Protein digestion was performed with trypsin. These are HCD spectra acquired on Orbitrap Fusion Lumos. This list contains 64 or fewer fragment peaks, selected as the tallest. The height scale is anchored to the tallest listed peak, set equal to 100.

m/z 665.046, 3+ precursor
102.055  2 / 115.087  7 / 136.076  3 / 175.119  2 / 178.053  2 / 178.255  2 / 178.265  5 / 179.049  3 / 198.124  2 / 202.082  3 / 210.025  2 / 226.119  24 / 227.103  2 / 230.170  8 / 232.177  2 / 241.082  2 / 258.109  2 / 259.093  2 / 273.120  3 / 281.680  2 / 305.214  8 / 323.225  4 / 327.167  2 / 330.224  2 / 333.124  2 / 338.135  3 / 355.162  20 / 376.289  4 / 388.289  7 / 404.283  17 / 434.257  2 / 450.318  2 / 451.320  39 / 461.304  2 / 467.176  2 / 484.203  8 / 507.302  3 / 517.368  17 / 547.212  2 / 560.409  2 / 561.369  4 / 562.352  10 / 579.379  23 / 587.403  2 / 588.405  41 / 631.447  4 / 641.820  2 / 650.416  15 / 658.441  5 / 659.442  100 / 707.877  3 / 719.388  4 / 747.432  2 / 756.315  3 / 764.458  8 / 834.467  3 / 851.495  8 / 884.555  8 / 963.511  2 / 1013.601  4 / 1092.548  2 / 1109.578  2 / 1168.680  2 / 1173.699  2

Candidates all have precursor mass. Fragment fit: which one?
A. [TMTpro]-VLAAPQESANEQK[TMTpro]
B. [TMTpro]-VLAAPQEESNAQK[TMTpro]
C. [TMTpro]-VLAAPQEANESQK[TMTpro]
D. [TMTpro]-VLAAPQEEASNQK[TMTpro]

[TMTpro]-VLAAPQEESNAQK[TMTpro], choice B.

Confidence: 0.99
Assignments:
  451.320 y1
  579.379 y2
  650.416 y3
  764.458 y4
  851.495 y5
  1109.578 y7
  404.283 b1
  517.368 b2
  588.405 b3
  659.442 b4
  884.555 b6
  1013.601 b7
  561.369 y2-H2O
  562.352 y2-NH3
  281.680 y2-NH3++
  747.432 y4-NH3
  834.467 y5-NH3
  963.511 y6-NH3
  1092.548 y7-NH3
  376.289 a1
  560.409 a3
  631.447 a4
  198.124 internal-PQ-CO
  202.082 internal-SN
  226.119 internal-PQ
  241.082 internal-EE-H2O
  258.109 internal-QE
  259.093 internal-EE
  273.120 internal-SNA
  355.162 internal-PQE
  484.203 internal-PQEE
  102.055 immonium E
  305.214 whole tag